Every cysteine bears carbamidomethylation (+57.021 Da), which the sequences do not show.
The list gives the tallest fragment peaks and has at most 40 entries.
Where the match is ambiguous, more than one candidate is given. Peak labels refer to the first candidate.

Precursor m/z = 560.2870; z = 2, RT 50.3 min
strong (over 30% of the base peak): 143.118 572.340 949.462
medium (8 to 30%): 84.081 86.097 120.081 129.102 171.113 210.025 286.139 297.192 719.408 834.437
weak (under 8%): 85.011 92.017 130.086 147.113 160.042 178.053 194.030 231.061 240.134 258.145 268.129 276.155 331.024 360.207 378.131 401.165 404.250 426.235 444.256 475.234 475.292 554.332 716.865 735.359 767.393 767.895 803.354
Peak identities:
ion	m/z
y1	147.11
y2	276.16
y3	404.25
y4	475.29
y5	572.34
y6	719.41
y6^2	360.21
y7	834.44
y8	949.46
y8^2	475.23
b2	171.11
b3	286.14
b4	401.17
y1-H2O	129.10
y1-NH3	130.09
y5-H2O	554.33
b3-H2O	268.13
a2	143.12
a3	258.15
int. DD	231.06
int. PAK	297.19
int. DDF	378.13
int. PAKE	426.24
imm. K-NH3	84.08
imm. L/I	86.10
imm. F	120.08
Proposed peptide: GLDDFPAKEK
ID confidence: 0.99
Modifications: none; Molecular formula: C50H78N12O17; Precursor mass error: -1.2 ppm; Matched intensity: 86%; Bonds covered: 8 of 9

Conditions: Sampled organism(s): Drosophila melanogaster. The study maps in vivo protein partners of Dicer-2 in adult fruit flies by anti-GFP immunoprecipitation and mass spectrometry. Dicer-2 null flies complemented with wild-type, helicase-mutant or RNase III-mutant GFP::Dicer-2 were compared with control lines (wild-type and GFP-expressing) after mock (TRIS) or Drosophila C virus injection, in triplicate. Sample conditions: material: whole adult flies; extract: anti-GFP immunoprecipitate. Protein digestion was performed with trypsin. Measurements were performed with Q Exactive as the instrument.